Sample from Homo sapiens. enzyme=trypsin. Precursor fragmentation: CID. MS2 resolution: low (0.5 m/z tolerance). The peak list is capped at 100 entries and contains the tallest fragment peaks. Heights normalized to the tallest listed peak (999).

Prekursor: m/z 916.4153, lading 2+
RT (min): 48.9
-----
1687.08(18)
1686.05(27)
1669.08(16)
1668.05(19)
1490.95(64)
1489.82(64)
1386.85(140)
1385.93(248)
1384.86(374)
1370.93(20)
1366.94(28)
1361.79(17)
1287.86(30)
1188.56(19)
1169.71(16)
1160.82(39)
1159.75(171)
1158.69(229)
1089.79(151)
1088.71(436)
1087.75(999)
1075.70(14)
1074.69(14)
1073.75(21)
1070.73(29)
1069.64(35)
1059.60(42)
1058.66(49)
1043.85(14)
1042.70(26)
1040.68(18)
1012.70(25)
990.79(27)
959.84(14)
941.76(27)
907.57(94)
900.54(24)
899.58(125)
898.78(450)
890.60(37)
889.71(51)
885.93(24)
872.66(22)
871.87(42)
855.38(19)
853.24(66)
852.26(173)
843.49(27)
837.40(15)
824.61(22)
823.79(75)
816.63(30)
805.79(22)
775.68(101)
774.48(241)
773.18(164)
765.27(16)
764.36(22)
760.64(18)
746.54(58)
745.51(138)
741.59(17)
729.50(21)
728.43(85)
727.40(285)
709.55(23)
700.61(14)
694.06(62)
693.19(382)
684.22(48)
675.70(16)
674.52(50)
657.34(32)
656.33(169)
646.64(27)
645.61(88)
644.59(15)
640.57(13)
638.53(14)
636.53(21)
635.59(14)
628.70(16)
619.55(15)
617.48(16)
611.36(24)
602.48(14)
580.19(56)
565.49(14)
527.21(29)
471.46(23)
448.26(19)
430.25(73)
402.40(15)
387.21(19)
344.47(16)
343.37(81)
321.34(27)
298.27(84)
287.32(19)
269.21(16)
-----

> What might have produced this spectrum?
EGTC(+57.02)PEAPTDEC(+71.04)KPVK, probability 90%

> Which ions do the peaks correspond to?
y9 at 1087.75; y9 iso1 at 1088.71; y12^2+ at 693.19; y12 at 1384.86; b7-H2O at 727.40; y12 iso1 at 1385.93; y6 at 774.48; y10 at 1158.69; y15^2+ at 852.26; y10 iso1 at 1159.75; b6-H2O at 656.33; y13^2+ at 773.18; b7 at 745.51; y6 iso1 at 775.68; prec-H2O^2+ at 907.57; y5 at 645.61; b7-H2O iso1 at 728.43; y3 at 343.37; y14^2+ at 823.79; b4-H2O at 430.25; b13 iso1 at 1490.95; b13 at 1489.82; b7 iso1 at 746.54; y10^2+ at 580.19; y7 at 889.71; b6 at 674.52; b10 at 1058.66; y7 iso1 at 890.60; y9-H2O at 1069.64; b6-H2O iso1 at 657.34; y11 at 1287.86; b5-H2O at 527.21; y12-H2O at 1366.94; y8 at 990.79; y5 iso1 at 646.64; y4 at 471.46; b6 iso1 at 675.70

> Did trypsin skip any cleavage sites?
Zero.

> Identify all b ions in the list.
b6, b7, b10 and b13.

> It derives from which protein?
Serotransferrin (TF, P02787), residues 347 to 362.